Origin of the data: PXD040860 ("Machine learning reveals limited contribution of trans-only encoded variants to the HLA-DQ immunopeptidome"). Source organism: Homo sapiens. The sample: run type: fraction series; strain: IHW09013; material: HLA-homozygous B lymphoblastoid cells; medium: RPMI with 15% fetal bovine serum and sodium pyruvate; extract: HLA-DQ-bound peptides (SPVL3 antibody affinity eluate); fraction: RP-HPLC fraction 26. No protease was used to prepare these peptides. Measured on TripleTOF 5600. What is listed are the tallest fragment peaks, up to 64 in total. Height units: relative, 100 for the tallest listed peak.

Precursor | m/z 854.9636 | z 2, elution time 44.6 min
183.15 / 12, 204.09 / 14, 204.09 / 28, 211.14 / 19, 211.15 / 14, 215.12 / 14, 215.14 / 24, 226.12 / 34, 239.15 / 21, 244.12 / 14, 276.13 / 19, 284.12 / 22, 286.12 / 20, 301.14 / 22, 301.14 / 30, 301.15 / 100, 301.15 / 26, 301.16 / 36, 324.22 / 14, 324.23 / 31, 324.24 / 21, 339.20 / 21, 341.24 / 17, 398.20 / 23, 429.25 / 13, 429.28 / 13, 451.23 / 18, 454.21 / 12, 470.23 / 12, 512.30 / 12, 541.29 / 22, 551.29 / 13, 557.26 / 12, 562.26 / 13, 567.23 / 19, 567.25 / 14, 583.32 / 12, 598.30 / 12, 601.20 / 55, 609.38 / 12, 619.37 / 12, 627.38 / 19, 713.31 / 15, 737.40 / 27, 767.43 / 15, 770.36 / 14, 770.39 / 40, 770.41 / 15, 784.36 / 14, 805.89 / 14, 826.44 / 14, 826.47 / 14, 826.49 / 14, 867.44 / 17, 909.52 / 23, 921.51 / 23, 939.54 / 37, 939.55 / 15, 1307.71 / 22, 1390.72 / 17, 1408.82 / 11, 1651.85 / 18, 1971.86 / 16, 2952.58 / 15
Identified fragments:
y2 +QG 204.09
y3 +P 301.15
y8 770.39
b6 627.38
b8 +QA 826.44
b9 +L 939.54
b14 1408.82
y3-NH3 284.12
b7-H2O 737.40
b9-H2O 921.51
b14-H2O 1390.72
PMG internal 286.12
PLL internal 324.23
LPQ internal 339.20
Proposed peptides: {"ATPLLMQALPMGALPQG": 0.90}
PTMs: none | Theoretical neutral mass: 1707.9052 Da | Explained intensity: 32% | Cleavages seen: 5 of 16 | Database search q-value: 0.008 | Protein: HLA class II histocompatibility antigen gamma chain (CD74, P04233) | Organism: Homo sapiens | Neutral mass: 1707.913 Da